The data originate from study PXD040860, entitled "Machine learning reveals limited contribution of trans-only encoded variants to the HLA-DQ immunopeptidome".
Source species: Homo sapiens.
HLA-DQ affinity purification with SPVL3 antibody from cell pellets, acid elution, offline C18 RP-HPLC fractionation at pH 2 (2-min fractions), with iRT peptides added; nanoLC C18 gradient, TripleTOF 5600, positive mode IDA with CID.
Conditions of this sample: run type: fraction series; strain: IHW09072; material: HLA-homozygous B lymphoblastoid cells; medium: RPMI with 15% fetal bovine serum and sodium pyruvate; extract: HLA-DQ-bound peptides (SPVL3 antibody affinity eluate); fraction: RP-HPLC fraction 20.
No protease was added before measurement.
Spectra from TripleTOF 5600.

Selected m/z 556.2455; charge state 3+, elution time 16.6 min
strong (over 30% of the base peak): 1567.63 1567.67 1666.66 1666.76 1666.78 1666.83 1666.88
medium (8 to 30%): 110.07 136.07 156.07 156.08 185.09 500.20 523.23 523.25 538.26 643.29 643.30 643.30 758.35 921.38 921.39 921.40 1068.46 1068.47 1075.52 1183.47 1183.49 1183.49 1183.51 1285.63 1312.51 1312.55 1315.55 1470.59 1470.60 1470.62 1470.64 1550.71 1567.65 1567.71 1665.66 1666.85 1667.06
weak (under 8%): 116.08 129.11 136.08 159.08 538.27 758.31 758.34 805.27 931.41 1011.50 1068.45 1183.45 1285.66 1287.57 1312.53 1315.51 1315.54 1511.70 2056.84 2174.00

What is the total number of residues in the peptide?
It has 14 residues.

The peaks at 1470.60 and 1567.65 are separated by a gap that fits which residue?
gap=97.05; residue=proline (P); residue mass=97.05

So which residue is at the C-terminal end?
Histidine (H).

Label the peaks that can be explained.
110.07  immonium H
136.07  immonium Y
156.08  y1
523.23  y13^3+
643.30  y5
758.31  y6
921.39  y7
1068.46  y8
1183.49  y9
1312.53  y10
1470.60  y12
1567.65  y13

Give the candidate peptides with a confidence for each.
#1 VPSAEDFYDCRVEH (prob. 99%)